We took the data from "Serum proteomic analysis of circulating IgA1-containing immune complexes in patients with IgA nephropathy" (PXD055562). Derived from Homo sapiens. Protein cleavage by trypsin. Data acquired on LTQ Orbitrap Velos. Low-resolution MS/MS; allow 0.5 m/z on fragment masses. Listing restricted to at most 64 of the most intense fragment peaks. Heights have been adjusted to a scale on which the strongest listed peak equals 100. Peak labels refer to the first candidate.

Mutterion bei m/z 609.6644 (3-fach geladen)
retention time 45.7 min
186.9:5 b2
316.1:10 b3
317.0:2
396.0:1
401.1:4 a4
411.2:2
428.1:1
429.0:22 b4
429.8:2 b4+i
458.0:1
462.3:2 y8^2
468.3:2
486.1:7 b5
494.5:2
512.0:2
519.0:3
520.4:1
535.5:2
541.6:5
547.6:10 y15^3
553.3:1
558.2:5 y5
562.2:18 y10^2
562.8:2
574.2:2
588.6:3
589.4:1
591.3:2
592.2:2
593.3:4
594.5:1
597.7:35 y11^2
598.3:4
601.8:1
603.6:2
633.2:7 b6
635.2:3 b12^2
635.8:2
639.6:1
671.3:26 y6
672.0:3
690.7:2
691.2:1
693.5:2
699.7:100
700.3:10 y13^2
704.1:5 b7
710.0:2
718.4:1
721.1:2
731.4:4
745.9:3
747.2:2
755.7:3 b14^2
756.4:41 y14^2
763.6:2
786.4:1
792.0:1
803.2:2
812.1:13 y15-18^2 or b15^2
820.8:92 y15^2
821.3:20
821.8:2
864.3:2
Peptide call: GEELGFASLHDLQLLGK
Probability: 0.90
Mods: none
Explained intensity: 61%
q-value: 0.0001
Taxon: Homo sapiens
Measured neutral mass: 1825.971 Da
Specificity: one end was not made by the enzyme
Stretches of unproven order: G1-E2, S8-L9, H10-D11, Q13-L14, L15-K17